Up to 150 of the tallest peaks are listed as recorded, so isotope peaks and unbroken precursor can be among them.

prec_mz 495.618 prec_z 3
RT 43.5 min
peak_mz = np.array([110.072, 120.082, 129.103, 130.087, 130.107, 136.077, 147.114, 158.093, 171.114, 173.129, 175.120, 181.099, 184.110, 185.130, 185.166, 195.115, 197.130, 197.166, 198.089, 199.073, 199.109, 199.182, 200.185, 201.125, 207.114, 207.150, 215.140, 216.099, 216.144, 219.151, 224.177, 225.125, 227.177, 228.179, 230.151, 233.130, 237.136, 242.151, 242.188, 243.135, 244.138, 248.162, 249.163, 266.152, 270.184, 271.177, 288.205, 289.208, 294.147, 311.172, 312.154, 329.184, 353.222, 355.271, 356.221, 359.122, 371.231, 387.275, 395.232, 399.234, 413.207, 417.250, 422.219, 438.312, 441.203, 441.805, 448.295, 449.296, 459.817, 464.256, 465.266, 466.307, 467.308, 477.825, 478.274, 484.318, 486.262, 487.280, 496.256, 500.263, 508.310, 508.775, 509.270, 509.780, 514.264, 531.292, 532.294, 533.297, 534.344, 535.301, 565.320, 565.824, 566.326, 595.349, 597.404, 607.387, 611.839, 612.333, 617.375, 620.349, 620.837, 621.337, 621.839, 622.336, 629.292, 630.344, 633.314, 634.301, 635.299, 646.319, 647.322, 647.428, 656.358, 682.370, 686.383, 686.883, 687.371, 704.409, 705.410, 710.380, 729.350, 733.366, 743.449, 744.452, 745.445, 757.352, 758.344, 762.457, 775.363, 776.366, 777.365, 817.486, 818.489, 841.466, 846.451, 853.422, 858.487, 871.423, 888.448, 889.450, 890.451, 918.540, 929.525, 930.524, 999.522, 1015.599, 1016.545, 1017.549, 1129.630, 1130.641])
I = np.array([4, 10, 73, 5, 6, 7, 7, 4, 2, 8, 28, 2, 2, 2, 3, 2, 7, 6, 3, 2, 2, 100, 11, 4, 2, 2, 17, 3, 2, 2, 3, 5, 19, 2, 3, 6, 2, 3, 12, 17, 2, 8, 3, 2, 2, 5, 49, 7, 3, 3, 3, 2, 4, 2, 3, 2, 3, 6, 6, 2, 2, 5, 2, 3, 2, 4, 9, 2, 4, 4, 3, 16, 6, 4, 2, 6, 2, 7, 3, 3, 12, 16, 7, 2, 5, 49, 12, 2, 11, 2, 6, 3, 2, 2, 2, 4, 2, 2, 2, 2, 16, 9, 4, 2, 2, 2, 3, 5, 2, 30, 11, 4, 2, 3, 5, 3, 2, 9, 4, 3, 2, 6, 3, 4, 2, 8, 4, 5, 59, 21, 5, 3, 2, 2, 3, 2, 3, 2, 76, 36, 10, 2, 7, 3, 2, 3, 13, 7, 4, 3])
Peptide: LLELKLQ[Deamidated]DNELR [99%]
Cleavages seen: 11 of 11
Measured neutral mass: 1483.832 Da
Residues whose order the peaks leave open: none
Peaks accounted for: 158.09 [y1-NH3]; 175.12 [y1]; 199.18 [a2]; 200.19 [a2 isotope]; 215.14 [LE-CO internal]; 216.14 [LE-CO internal isotope]; 225.13 [LE-H2O internal]; 227.18 [b2]; 228.18 [b2 isotope]; 242.19 [LK internal]; 243.14 [LE internal]; 244.14 [LE internal isotope]; 266.15 [y4++]; 271.18 [y2-NH3]; 288.21 [y2]; 289.21 [y2 isotope]; 353.22 [ELK-H2O internal]; 355.27 [LKL internal]; 356.22 [b3]; 359.12 [Q[Deamidated]DN internal]; 371.23 [ELK internal]; 399.23 [y3-H2O]; 417.25 [y3]; 484.32 [LELK internal]; 486.26 [KLQ[Deamidated]D internal]; 500.26 [y8-NH3++]; 508.78 [y8++]; 514.26 [y4-NH3]; 531.29 [y4]; 532.29 [y4 isotope]; 533.30 [y4 2nd isotope]; 565.32 [y9++]; 565.82 [y9++ isotope]; 566.33 [y9++ 2nd isotope]; 597.40 [b5]; 620.84 [y10-H2O++]; 621.34 [y10-H2O++ isotope]; 621.84 [y10-H2O++ 2nd isotope]; 622.34 [y10-H2O++ 3rd isotope]; 629.29 [y5-NH3]; 646.32 [y5]; 647.32 [y5 isotope]; 686.38 [y11++]; 686.88 [y11++ isotope]; 757.35 [y6-H2O]; 775.36 [y6]; 776.37 [y6 isotope]; 777.37 [y6 2nd isotope]; 871.42 [y7-NH3]; 888.45 [y7]; 889.45 [y7 isotope]; 890.45 [y7 2nd isotope]; 999.52 [y8-NH3]; 1016.55 [y8]; 1017.55 [y8 isotope]; 1129.63 [y9]; 1130.64 [y9 isotope]

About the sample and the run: The origin of the sample is Homo sapiens. The protease here was trypsin. Fragment ions were generated by HCD.